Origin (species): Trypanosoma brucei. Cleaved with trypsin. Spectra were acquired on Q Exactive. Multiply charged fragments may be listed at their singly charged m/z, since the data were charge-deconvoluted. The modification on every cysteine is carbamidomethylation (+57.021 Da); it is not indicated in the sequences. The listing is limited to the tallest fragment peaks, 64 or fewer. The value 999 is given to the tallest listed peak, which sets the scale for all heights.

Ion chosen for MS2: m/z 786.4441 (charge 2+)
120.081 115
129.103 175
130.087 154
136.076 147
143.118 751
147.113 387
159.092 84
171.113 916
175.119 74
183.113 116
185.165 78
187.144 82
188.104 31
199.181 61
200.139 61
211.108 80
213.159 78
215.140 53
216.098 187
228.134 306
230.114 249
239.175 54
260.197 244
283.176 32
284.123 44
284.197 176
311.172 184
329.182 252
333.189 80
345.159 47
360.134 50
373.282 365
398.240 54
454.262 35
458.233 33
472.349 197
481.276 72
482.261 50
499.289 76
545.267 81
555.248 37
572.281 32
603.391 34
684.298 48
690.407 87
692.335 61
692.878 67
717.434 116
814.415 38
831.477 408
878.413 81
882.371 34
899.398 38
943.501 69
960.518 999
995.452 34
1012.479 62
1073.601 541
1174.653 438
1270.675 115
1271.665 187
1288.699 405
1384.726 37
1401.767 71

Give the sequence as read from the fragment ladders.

The precursor at m/z 786.4441, charge 2+, has a neutral mass of 1570.874 Da.

The y series is read from the C-terminus and starts from water plus a proton (19.018):
y1 147.113: +128.095 = K
y2 260.197: +113.084 = L/I
y3 373.282: +113.085 = L/I
y4 472.349: +99.067 = V
y5 603.391: +131.042 = M
y6 717.434: +114.043 = N
y7 831.477: +114.043 = N
y8 960.518: +129.041 = E
y9 1073.601: +113.083 = L/I
y10 1174.653: +101.052 = T
y11 1288.699: +114.046 = N
y12 1401.767: +113.068 = L/I
Last y ion to MH+: 170.11 = a gap that could be A + V, or G + L/I

From a start of one proton (1.007), the b ions read from the N-terminal end:
b2 171.113: +170.106 = a gap that could be A + V, or G + L/I
b3 284.197: +113.084 = L/I
b4 398.240: +114.043 = N
b5 499.289: +101.049 = T

Partial sequence: <gap 170.106>LNTLENNMVLLK. Each L may be isoleucine.

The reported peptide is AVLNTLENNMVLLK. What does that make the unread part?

The gap of 170.106 is AV, calculated 170.106.
Whole peptide: calculated 1570.875 Da, measured 1570.874.

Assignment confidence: high
Assigned peaks:
129.103 → y1-H2O
130.087 → y1-NH3
143.118 → a2
147.113 → y1
171.113 → b2
185.165 → internal-VL-CO
187.144 → internal-TL-CO
188.104 → internal-NT-CO
200.139 → internal-LN-CO
213.159 → internal-VL
215.140 → internal-TL
216.098 → internal-NT
228.134 → internal-LN
260.197 → y2
284.197 → b3
311.172 → internal-LNT-H2O
329.182 → internal-LNT
345.159 → internal-NMV
360.134 → internal-NNM
373.282 → y3
398.240 → b4
472.349 → y4
481.276 → b5-H2O
482.261 → b5-NH3
499.289 → b5
603.391 → y5
692.878 → y12-NH3^2
717.434 → y6
831.477 → y7
943.501 → y8-NH3
960.518 → y8
1073.601 → y9
1174.653 → y10
1270.675 → y11-H2O
1271.665 → y11-NH3
1288.699 → y11
1401.767 → y12